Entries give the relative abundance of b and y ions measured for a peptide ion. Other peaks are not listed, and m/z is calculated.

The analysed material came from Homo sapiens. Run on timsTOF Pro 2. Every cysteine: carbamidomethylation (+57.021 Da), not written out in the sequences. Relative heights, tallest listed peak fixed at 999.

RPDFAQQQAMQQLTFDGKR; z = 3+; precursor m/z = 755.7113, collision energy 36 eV
moz:294.150 | I:545 | ann:b5^2 / moz:303.214 | I:432 | ann:y2 / moz:422.209 | I:338 | ann:b7^2 / moz:475.262 | I:423 | ann:y4 /
moz:486.238 | I:448 | ann:b8^2 / moz:516.257 | I:604 | ann:b4 / moz:521.757 | I:313 | ann:b9^2 / moz:546.793 | I:554 | ann:y9^2 /
moz:587.277 | I:501 | ann:b10^2 / moz:587.294 | I:739 | ann:b5 / moz:612.314 | I:673 | ann:y10^2 / moz:622.331 | I:460 | ann:y5 /
moz:651.306 | I:560 | ann:b11^2 / moz:715.336 | I:479 | ann:b12^2 / moz:715.352 | I:820 | ann:b6 / moz:723.378 | I:999 | ann:y6 /
moz:775.891 | I:460 | ann:y13^2 / moz:836.462 | I:329 | ann:y7 / moz:843.411 | I:673 | ann:b7 / moz:948.973 | I:391 | ann:y16^2 /
moz:964.521 | I:254 | ann:y8 / moz:971.469 | I:200 | ann:b8 / moz:1042.506 | I:169 | ann:b9 / moz:1092.580 | I:413 | ann:y9 /
moz:1173.547 | I:310 | ann:b10 / moz:1223.620 | I:338 | ann:y10 / moz:1294.657 | I:63 | ann:y11 / moz:1301.606 | I:172 | ann:b11

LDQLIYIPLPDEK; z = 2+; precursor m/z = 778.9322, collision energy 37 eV
moz:229.118 | I:541 | ann:b2 / moz:357.177 | I:721 | ann:b3 / moz:391.182 | I:415 | ann:y3 / moz:470.261 | I:877 | ann:b4 /
moz:488.235 | I:519 | ann:y4 / moz:583.345 | I:483 | ann:b5 / moz:601.319 | I:447 | ann:y5 / moz:698.372 | I:999 | ann:y6 /
moz:746.408 | I:292 | ann:b6 / moz:811.456 | I:429 | ann:y7 / moz:859.492 | I:447 | ann:b7 / moz:974.519 | I:663 | ann:y8 /
moz:1087.603 | I:123 | ann:y9

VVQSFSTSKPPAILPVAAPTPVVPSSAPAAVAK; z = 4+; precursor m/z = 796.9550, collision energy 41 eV
moz:317.218 | I:713 | ann:y3 / moz:327.203 | I:929 | ann:b3 / moz:388.255 | I:502 | ann:y4 / moz:449.753 | I:958 | ann:y10^2 /
moz:499.287 | I:765 | ann:y11^2 / moz:556.345 | I:310 | ann:y6 / moz:561.303 | I:836 | ann:b5 / moz:648.335 | I:321 | ann:b6 /
moz:671.872 | I:666 | ann:b13^2 / moz:696.398 | I:660 | ann:y15^2 / moz:714.414 | I:608 | ann:y8 / moz:728.414 | I:660 | ann:b14^2 /
moz:731.917 | I:619 | ann:y16^2 / moz:749.383 | I:333 | ann:b7 / moz:801.446 | I:683 | ann:y9 / moz:836.415 | I:567 | ann:b8 /
moz:861.993 | I:952 | ann:b17^2 / moz:865.496 | I:999 | ann:y19^2 / moz:897.512 | I:689 | ann:b18^2 / moz:898.499 | I:596 | ann:y10 /
moz:997.568 | I:713 | ann:y11

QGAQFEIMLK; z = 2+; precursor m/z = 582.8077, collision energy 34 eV
moz:257.124 | I:788 | ann:b3 / moz:385.183 | I:999 | ann:b4 / moz:391.237 | I:999 | ann:y3 / moz:504.321 | I:871 | ann:y4 /
moz:633.364 | I:666 | ann:y5 / moz:774.378 | I:282 | ann:b7 / moz:780.432 | I:538 | ann:y6 / moz:908.491 | I:653 | ann:y7 /
moz:979.528 | I:819 | ann:y8 / moz:1036.550 | I:864 | ann:y9

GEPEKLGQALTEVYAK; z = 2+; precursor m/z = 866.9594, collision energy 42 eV
moz:218.150 | I:901 | ann:y2 / moz:381.213 | I:551 | ann:y3 / moz:480.282 | I:644 | ann:y4 / moz:541.262 | I:884 | ann:b5 /
moz:609.324 | I:519 | ann:y5 / moz:654.346 | I:573 | ann:b6 / moz:711.367 | I:393 | ann:b7 / moz:823.456 | I:999 | ann:y7 /
moz:839.426 | I:311 | ann:b8 / moz:910.463 | I:355 | ann:b9 / moz:1022.552 | I:775 | ann:y9 / moz:1079.573 | I:573 | ann:y10 /
moz:1192.657 | I:202 | ann:y11 / moz:1320.752 | I:568 | ann:y12

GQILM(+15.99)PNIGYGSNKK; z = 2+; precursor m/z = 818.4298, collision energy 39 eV
moz:299.171 | I:999 | ann:b3 / moz:533.304 | I:497 | ann:y5 / moz:559.291 | I:604 | ann:b5 / moz:753.389 | I:700 | ann:y7 /
moz:883.471 | I:550 | ann:b8 / moz:980.516 | I:700 | ann:y9 / moz:1077.569 | I:502 | ann:y10 / moz:1160.577 | I:981 | ann:b11

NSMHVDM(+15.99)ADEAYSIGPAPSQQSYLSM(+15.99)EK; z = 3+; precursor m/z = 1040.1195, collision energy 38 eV
moz:416.160 | I:160 | ann:b7^2 / moz:423.191 | I:126 | ann:y3 / moz:470.182 | I:106 | ann:b4 / moz:509.192 | I:144 | ann:b9^2 /
moz:510.223 | I:341 | ann:y4 / moz:565.263 | I:206 | ann:y9^2 / moz:569.250 | I:92 | ann:b5 / moz:573.713 | I:166 | ann:b10^2 /
moz:609.232 | I:302 | ann:b11^2 / moz:623.307 | I:208 | ann:y5 / moz:657.306 | I:344 | ann:y11^2 / moz:684.277 | I:76 | ann:b6 /
moz:690.763 | I:246 | ann:b12^2 / moz:692.824 | I:138 | ann:y12^2 / moz:734.279 | I:577 | ann:b13^2 / moz:741.351 | I:870 | ann:y13^2 /
moz:769.861 | I:999 | ann:y14^2 / moz:786.370 | I:177 | ann:y6 / moz:790.821 | I:135 | ann:b14^2 / moz:819.332 | I:316 | ann:b15^2 /
moz:826.403 | I:438 | ann:y15^2 / moz:831.312 | I:129 | ann:b7 / moz:867.859 | I:163 | ann:b16^2 / moz:869.919 | I:97 | ann:y16^2 /
moz:873.402 | I:117 | ann:y7 / moz:902.349 | I:42 | ann:b8 / moz:903.377 | I:219 | ann:b17^2 / moz:951.451 | I:144 | ann:y17^2 /
moz:951.904 | I:59 | ann:b18^2 / moz:995.419 | I:140 | ann:b19^2 / moz:1001.461 | I:118 | ann:y8 / moz:1017.376 | I:69 | ann:b9 /
moz:1059.449 | I:89 | ann:b20^2 / moz:1123.478 | I:173 | ann:b21^2 / moz:1129.519 | I:70 | ann:y9 / moz:1146.419 | I:71 | ann:b10 /
moz:1216.551 | I:69 | ann:y10 / moz:1217.456 | I:267 | ann:b11 / moz:1248.526 | I:64 | ann:b23^2 / moz:1305.068 | I:112 | ann:b24^2 /
moz:1313.604 | I:107 | ann:y11 / moz:1380.520 | I:86 | ann:b12 / moz:1384.641 | I:61 | ann:y12 / moz:1467.552 | I:76 | ann:b13 /
moz:1481.694 | I:65 | ann:y13 / moz:1538.716 | I:166 | ann:y14 / moz:1580.636 | I:56 | ann:b14 / moz:1637.657 | I:67 | ann:b15 /
moz:1651.800 | I:87 | ann:y15

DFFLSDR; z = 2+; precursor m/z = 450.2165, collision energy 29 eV
moz:263.103 | I:131 | ann:b2 / moz:290.146 | I:148 | ann:y2 / moz:377.178 | I:293 | ann:y3 / moz:410.171 | I:151 | ann:b3 /
moz:490.262 | I:809 | ann:y4 / moz:637.330 | I:999 | ann:y5 / moz:784.399 | I:89 | ann:y6

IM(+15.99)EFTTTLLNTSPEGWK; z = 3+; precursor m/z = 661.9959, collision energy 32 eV
moz:390.214 | I:999 | ann:y3 / moz:616.309 | I:275 | ann:y5 / moz:638.285 | I:440 | ann:b5 / moz:703.341 | I:319 | ann:y6 /
moz:739.333 | I:275 | ann:b6 / moz:804.389 | I:263 | ann:y7 / moz:840.381 | I:440 | ann:b7 / moz:918.432 | I:669 | ann:y8 /
moz:953.465 | I:492 | ann:b8 / moz:1031.516 | I:303 | ann:y9 / moz:1066.549 | I:311 | ann:b9

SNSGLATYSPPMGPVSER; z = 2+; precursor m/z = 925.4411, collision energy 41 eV
moz:530.257 | I:213 | ann:b6 / moz:631.305 | I:999 | ann:b7 / moz:794.368 | I:808 | ann:b8 / moz:872.429 | I:595 | ann:y8 /
moz:969.482 | I:955 | ann:y9 / moz:978.453 | I:668 | ann:b10 / moz:1056.514 | I:595 | ann:y10 / moz:1320.625 | I:573 | ann:y12